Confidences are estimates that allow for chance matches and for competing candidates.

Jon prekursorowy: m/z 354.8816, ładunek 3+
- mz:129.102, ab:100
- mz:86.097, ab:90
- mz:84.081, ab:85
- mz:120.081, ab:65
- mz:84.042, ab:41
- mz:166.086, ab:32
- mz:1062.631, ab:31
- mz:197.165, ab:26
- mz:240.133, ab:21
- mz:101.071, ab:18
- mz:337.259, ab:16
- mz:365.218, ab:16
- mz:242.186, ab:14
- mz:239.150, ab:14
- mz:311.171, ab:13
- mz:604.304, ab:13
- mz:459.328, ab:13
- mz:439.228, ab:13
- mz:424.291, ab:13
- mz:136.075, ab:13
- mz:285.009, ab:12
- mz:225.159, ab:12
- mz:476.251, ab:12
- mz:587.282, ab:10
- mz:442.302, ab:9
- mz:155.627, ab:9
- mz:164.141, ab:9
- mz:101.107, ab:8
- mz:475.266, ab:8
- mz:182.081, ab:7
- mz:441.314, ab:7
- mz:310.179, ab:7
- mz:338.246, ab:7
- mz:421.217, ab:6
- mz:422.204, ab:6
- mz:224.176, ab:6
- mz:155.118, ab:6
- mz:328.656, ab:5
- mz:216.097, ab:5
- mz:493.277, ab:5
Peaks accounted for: 166.086 [y1 +F] | 365.218 [y3 +KA] | 493.277 [y4 +Q] | 311.171 [y5^2+ +Q] | 242.186 [b2 +KL] | 442.302 [b4 +IS] | 475.266 [y4-H2O] | 476.251 [y4-NH3] | 604.304 [y5-NH3] | 224.176 [b2-H2O] | 225.159 [b2-NH3] | 337.259 [b3-H2O] | 338.246 [b3-NH3] | 424.291 [b4-H2O] | 101.107 [a1] | 1062.631 [parent] | 216.097 [internal-SQ] | 84.081 [immonium K-NH3] | 86.097 [immonium L/I] | 101.071 [immonium Q] | 120.081 [immonium F]
Best hit: KLISQQKAF
Confidence: 0.99
Next best: n/a
Molecular formula: C49H83N13O13; Monoisotopic mass: 1061.6233 Da; Precursor error: -0.3 ppm; Intensity explained: 59%; Source protein: T-complex protein 1 subunit eta (CCT7, Q99832); Neutral mass: 1061.623 Da

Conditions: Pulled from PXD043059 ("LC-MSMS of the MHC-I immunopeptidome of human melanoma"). In terms of species, the sample is from Homo sapiens. The sample: extract: MHC class I immunoprecipitated peptides. Prep note: protease digestion skipped. The instrument was orbitrap.